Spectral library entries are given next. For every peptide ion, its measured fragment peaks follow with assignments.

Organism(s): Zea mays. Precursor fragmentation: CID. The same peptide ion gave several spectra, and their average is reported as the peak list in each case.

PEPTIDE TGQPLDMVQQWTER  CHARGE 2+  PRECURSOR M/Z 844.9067
[
	1403.667/164 [y11 13C]
	1402.659/136 [y11]
	1305.613/56 [y10]
	1193.535/150 [y9 13C]
	1192.527/119 [y9]
	1099.507/56
	1077.502/137 [y8]
	987.455/38
	970.451/46 [b9]
	946.463/205 [y7]
	847.396/485 [y6]
	846.749/50
	842.401/173 [b8]
	836.384/172 [precursor-NH3²⁺]
	794.374/47 [y13²⁺]
	765.863/181 [y12²⁺]
	757.357/108 [y12-NH3²⁺]
	756.862/71 [y12-H2O²⁺]
	743.326/189 [b7]
	719.341/148 [y5]
	701.833/1000 [y11²⁺]
	693.825/80
	692.822/66
	612.290/160 [b6]
	591.278/173 [y4]
	498.265/70
	457.204/42 [int(PLDM)]
	405.204/93 [y3]
	326.166/73 [int(PLD)]
	287.131/206 [b3]
]
P(correct): 99%

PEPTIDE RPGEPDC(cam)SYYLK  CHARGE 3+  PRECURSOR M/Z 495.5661
[
	1062.420/68 [b9]
	1045.446/130 [y8]
	958.379/54
	948.402/232 [y7]
	899.349/128 [b8]
	881.343/189 [b8-H2O]
	833.374/463 [y6]
	721.317/102
	673.345/829 [y5]
	669.320/288
	652.295/668 [b6]
	634.285/173 [b6-H2O]
	586.317/335 [y4]
	523.229/236 [y8²⁺]
	440.219/1000 [b4]
	423.253/312 [y3]
	412.224/377 [a4]
	311.176/125 [b3]
]
P(correct): 99%

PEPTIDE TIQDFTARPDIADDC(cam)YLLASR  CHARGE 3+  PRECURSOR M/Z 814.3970
[
	1114.013/1000 [y19²⁺]
	1112.487/106 [y9]
	1105.505/160 [y19-NH3²⁺]
	1049.984/537 [y18²⁺]
	998.458/91 [b17²⁺]
	997.469/112 [y8]
	992.472/242 [y17²⁺]
	933.469/129 [b8]
	918.938/297 [y16²⁺]
	868.412/163 [y15²⁺]
	860.374/92 [b15²⁺]
	833.395/110
	816.068/282
	808.384/112 [precursor-H2O³⁺]
	755.346/138 [y13²⁺ 13C]
	754.846/116 [y13²⁺]
	743.010/464 [y19³⁺]
	737.007/215
	722.413/200 [y6]
	605.284/151 [b5]
	559.347/225 [y5]
	467.235/82 [b8²⁺]
	458.219/158 [b4]
	446.267/144 [y4]
	343.191/139 [b3]
	187.141/128 [a2]
]
P(correct): 99%

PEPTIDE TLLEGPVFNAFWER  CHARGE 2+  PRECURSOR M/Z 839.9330
[
	1465.719/193
	1352.634/398 [y11 13C]
	1351.632/277 [y11]
	1222.582/1000 [y10]
	1165.563/681 [y9]
	991.989/148
	969.446/812 [y7]
	939.038/204
	938.536/130
	834.418/138
	832.420/192
	831.913/169
	822.381/972 [y6]
	770.050/137
	769.718/172
	732.856/892 [y12²⁺]
	710.394/261 [b7]
	708.339/376 [y5]
	682.406/168 [a7]
	677.326/130
	676.313/260 [y11²⁺]
	637.300/444 [y4]
	611.796/538 [y10²⁺]
	603.272/154 [y10-NH3²⁺]
	592.290/123
	583.787/231 [y9²⁺ 13C]
	583.284/209 [y9²⁺]
	514.277/361 [b5]
	496.272/235 [b5-H2O]
	490.231/348 [y3]
	486.284/135 [a5]
	457.261/341 [b4]
	441.226/137
	438.268/168
	429.276/136
	424.211/152
	401.194/257
	383.183/162 [int(EGPV)]
	328.216/468 [b3]
	215.135/425 [b2]
]
P(correct): 99%

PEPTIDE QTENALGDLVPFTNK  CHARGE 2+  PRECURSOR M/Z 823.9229
[
	1288.675/39 [y12]
	1174.635/54 [y11]
	1103.596/170 [y10]
	1041.508/142 [b10]
	1024.487/92 [b10-NH3]
	1023.497/72 [b10-H2O]
	990.513/393 [y9]
	942.441/73 [b9]
	933.492/81 [y8]
	925.416/95 [b9-NH3]
	829.358/56 [b8]
	818.465/83 [y7]
	814.907/283 [precursor-H2O²⁺]
	812.332/115 [b8-NH3]
	811.346/32 [b8-H2O]
	808.378/41
	806.396/46
	795.308/41
	714.334/30 [b7]
	705.382/141 [y6]
	697.306/48 [b7-NH3]
	657.310/107 [b6]
	640.285/173 [b6-NH3]
	639.302/49 [b6-H2O]
	623.261/33
	622.274/29
	606.316/1000 [y5]
	595.264/51
	589.291/66 [y5-NH3]
	588.305/49 [y5-H2O]
	544.228/132 [b5]
	527.201/422 [b5-NH3]
	526.217/46 [b5-H2O]
	509.264/35 [y4]
	509.192/32
	499.207/31
	473.191/44 [b4]
	456.165/125 [b4-NH3]
	428.170/34
	362.197/54 [y3]
]
P(correct): 99%